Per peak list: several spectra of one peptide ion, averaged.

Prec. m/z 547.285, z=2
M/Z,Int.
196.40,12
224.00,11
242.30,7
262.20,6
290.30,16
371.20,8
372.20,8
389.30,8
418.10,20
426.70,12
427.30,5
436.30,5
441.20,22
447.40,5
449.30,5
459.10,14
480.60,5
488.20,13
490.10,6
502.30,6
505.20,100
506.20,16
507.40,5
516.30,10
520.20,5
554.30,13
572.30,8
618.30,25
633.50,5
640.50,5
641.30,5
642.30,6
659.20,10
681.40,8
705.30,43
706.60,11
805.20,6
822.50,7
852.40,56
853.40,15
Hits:
- QLFSLSQDR	0.99
Modifications: none; Monoisotopic mass: 1092.5564 Da; Explained intensity: 70%; Backbone bonds with an ion: 6 of 8; Source protein: E3 ubiquitin-protein ligase ptr1 (ptr1, O13834); Protein positions: 156-164
Peak assignments: y(4) at 505.20, y(7) at 852.40, y(6) at 705.30, y(5) at 618.30, y(3) at 418.10, y(2) at 290.30, y(4) M+1 at 506.20, y(7) M+1 at 853.40, b(4)-NH3 at 459.10, y(4)-NH3 at 488.20, y(7) 2+ at 426.70, b(2)-H2O at 224.00, b(6)-NH3 at 659.20, b(5)-NH3 at 572.30, b(3)-NH3 at 372.20, b(3)-H2O at 371.20, b(3) at 389.30, b(2) at 242.30

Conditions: Sampled organism(s): Schizosaccharomyces pombe. The peptide ions were fragmented by CID. Expect fragment mass errors of up to 0.5 m/z.